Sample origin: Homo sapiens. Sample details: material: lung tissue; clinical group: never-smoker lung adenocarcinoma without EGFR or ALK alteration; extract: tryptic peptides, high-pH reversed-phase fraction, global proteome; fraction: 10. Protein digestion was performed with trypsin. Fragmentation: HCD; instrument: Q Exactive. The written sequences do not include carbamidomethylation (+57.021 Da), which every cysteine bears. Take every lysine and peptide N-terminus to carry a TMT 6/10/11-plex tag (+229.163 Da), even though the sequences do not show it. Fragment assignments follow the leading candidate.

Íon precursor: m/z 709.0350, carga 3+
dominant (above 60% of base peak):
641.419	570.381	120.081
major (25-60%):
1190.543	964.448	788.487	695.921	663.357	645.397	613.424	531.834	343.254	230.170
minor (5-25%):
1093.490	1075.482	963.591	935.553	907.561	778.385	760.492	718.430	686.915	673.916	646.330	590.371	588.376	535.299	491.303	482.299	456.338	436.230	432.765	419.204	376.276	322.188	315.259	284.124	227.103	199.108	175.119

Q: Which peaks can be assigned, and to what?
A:
175.119,y1
322.188,y2
436.230,y3
535.299,y4
663.357,y5
778.385,y6
964.448,y8
1093.490,y9
1190.543,y10
343.254,b1
456.338,b2
570.381,b3
641.419,b4
788.487,b5
935.553,b6
419.204,y3-17
646.330,y5-17
1075.482,y9-18
315.259,a1
613.424,a4
760.492,a5
907.561,a6
199.108,int(PE-28)
227.103,int(PE)
284.124,int(PEG)
120.081,imm F
230.170,intact tag

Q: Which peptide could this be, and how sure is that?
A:
#1 IINAFFPEGEDQVNFR: 99%